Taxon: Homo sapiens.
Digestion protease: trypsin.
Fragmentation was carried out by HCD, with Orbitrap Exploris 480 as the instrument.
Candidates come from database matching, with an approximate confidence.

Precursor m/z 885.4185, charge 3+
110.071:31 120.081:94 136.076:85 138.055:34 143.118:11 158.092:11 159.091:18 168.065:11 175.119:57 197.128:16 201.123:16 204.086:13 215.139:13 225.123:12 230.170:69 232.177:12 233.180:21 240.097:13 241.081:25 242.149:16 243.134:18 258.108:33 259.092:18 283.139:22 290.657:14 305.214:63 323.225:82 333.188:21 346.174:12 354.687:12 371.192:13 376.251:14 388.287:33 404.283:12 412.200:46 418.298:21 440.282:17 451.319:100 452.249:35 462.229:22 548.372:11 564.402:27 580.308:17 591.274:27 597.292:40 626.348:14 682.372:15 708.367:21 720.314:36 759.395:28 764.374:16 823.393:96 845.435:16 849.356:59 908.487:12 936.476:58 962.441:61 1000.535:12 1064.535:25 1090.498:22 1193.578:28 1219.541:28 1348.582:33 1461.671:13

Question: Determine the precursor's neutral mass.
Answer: 2653.234 Da, i.e. (m/z − 1.00728) × 3.

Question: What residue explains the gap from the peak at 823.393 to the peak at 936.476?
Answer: Delta = 113.083; match: leucine or isoleucine (L/I) (residue mass 113.084).

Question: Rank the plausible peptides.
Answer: [+304.2071]-M[+15.9949]QQN[+0.9840]IQELEEQLEEEESAR, probability 0.99

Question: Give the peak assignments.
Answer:
ion	m/z
y1 +R	175.12
y3 +SA	333.19
y4 +E	462.23
y5 +E	591.27
y6 +E	720.31
y7 +E	849.36
y8 +L	962.44
y9 +Q	1090.50
y10 +E	1219.54
y11 +E	1348.58
y12 +L	1461.67
b1 +[+304.2071]-M[+15.9949]	452.25
b2 +Q	580.31
b3 +Q	708.37
b4 +N[+0.9840]	823.39
b5 +I	936.48
b6 +Q	1064.54
b7 +E	1193.58
y1-NH3	158.09
b4-CH4SO	759.40
b6-CH4SO	1000.54
a5	908.49
internal IQE	371.19
whole tag	305.21

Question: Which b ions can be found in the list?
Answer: b1, b2, b3, b4, b5, b6 and b7.